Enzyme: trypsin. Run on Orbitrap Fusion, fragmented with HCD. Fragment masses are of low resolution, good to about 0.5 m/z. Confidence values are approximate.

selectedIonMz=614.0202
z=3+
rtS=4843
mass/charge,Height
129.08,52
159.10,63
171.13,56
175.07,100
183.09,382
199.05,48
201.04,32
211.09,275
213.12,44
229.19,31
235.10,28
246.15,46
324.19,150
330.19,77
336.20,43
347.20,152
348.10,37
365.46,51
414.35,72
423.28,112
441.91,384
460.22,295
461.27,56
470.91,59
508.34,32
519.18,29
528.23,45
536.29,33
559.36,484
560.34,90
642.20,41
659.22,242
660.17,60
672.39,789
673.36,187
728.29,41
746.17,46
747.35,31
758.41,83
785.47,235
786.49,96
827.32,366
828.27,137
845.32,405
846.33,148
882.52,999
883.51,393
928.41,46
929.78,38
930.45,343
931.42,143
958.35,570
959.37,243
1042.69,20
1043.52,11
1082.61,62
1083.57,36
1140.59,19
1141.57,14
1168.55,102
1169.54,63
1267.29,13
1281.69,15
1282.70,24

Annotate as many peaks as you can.
y1 +R (175.07), y2 +A (246.15), y3 +T (347.20), y4 +L (460.22), y5 +V (559.36), y6 +L (672.39), y7 +I (785.47), y8 +P (882.52), y8^2+ (441.91), y10 +SL (1082.61), b5 (659.22), b6 +V (758.41), b7 +S (845.32), b7^2+ (423.28), b8 +L (958.35), b9^2+ +P (528.23), b10 +I (1168.55), b11 +L (1281.69), b5-17 (642.20), b9-18^2+ (519.18), y15^2+ or b7-18 (827.32), y4 M+1 (461.27), y5 M+1 (560.34), b5 M+1 (660.17), y6 M+1 (673.36), y7 M+1 (786.49), b7 M+1 (846.33), y8 M+1 (883.51), b8 M+1 (959.37), y10 M+1 (1083.57), b10 M+1 (1169.54)

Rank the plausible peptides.
WRSNDVSLPILVLTAR (confidence 0.99)

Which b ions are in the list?
b5, b6, b7, b8, b9, b10 and b11.

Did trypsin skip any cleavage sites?
Number missed: 1, directly after R2.

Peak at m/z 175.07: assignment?
That's y1 at m/z 175.07, in other words the last residue (R), charge 1+.